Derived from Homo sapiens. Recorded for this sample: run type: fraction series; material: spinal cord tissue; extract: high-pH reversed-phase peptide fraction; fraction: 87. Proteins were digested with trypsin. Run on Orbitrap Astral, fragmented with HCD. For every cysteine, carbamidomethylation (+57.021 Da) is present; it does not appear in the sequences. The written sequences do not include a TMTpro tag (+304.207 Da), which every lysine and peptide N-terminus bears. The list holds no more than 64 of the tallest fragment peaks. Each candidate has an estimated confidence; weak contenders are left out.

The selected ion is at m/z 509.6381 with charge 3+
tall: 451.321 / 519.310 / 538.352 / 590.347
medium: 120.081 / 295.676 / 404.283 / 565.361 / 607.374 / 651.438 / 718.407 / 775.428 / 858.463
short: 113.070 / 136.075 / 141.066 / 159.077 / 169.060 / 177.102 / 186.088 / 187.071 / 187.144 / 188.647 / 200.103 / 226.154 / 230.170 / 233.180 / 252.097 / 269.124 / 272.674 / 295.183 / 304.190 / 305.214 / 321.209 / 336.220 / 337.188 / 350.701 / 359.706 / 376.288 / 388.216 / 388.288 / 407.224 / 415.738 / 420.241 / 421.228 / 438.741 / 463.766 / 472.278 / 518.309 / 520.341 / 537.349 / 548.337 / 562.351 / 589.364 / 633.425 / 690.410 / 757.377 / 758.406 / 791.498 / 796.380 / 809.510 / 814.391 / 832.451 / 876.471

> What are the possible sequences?
VDAQGTLSK
Probability correct: 99%
Could also be: none

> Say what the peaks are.
141.066 is internal-GT-H2O, 159.077 is internal-GT, 186.088 is internal-QG, 187.071 is internal-DA, 200.103 is internal-AQ, 305.214 is intact tag, 376.288 is a1, 404.283 is b1, 451.321 is y1, 519.310 is b2, 520.341 is y2-H2O, 538.352 is y2, 562.351 is a3, 590.347 is b3, 633.425 is y3-H2O, 651.438 is y3, 690.410 is a4, 718.407 is b4, 758.406 is b5-NH3, 775.428 is b5, 791.498 is y5-H2O, 809.510 is y5, 858.463 is b6-H2O, 876.471 is b6

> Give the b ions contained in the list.
b1, b2, b3, b4, b5 and b6.

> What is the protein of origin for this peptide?
Myelin basic protein (MBP, P02686), residues 278 to 286.